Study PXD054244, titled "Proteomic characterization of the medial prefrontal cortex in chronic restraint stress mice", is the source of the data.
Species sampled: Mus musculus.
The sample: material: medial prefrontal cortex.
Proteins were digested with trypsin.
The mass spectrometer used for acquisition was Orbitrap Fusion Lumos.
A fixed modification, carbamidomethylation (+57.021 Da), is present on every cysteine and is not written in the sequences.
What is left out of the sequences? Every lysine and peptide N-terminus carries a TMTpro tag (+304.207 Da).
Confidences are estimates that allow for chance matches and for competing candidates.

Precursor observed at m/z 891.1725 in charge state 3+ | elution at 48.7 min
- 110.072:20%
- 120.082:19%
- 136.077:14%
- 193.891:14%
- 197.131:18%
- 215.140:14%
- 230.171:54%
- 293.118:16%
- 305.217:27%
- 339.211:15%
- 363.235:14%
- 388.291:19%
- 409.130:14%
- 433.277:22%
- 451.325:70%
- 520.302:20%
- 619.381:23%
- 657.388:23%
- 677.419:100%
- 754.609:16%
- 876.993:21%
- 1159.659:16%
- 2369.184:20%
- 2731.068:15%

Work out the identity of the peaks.
451.33 (y1 +K), 677.42 (y3 +PE), 339.21 (y3++), 433.28 (b1 +Q), 520.30 (b2 +S), 619.38 (b3 +V), 657.39 (b6++ +FKD), 876.99 (b9++ +FYE), 120.08 (F immonium), 136.08 (Y immonium), 305.22 (whole tag)

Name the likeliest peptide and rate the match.
QSVFKDFYELEPEK, near certain

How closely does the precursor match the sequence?
Referenced to the computed m/z of 891.1648, the error is +8.6 ppm.